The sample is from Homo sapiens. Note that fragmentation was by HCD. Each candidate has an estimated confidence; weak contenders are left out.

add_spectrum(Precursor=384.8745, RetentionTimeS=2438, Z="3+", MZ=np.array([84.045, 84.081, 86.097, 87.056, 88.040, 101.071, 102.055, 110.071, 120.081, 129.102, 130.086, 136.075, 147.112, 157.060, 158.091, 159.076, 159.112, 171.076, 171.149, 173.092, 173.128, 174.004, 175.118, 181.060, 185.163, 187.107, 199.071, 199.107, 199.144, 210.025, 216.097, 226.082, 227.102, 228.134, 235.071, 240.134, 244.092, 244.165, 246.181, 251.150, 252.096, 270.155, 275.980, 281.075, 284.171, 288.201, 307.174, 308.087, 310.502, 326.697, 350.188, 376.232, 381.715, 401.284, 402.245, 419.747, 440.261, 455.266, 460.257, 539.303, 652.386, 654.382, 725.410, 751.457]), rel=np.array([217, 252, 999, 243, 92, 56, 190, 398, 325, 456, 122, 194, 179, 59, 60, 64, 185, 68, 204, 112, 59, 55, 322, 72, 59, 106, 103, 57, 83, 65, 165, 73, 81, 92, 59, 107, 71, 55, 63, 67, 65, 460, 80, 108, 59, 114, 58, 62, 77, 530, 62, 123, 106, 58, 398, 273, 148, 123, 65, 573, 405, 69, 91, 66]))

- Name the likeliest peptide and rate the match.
  1) NEASVLHNLR: 99%

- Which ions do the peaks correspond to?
  imm E-H2O = 84.05, imm L/I = 86.10, a1 = 87.06, imm E = 102.06, imm H = 110.07, y1-NH3 = 158.09, internal-AS = 159.08, internal-SV-CO = 159.11, y1 = 175.12, internal-SV = 187.11, a2 = 216.10, b2-H2O = 226.08, internal-NL = 228.13, b2 = 244.09, internal-LH = 251.15, y4^2 = 270.16, y2 = 288.20, y5^2 = 326.70, y6^2 = 376.23, y3 = 402.25, y7^2 = 419.75, y8^2 = 455.27, y4 = 539.30, y5 = 652.39, y6 = 751.46

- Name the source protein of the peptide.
  Myosin-11 (MYH11, P35749), residues 97 to 106; the same sequence is also encoded elsewhere (other genes: 2).

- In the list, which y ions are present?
  y1, y2, y3, y4, y5, y6, y7 and y8.

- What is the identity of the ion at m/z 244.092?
  The peak at m/z 244.092 belongs to b2, i.e. the first 2 residues (NE), charge 1+.

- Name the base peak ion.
  The identity of the m/z 86.097 peak is imm L/I: the immonium ion of leucine or isoleucine.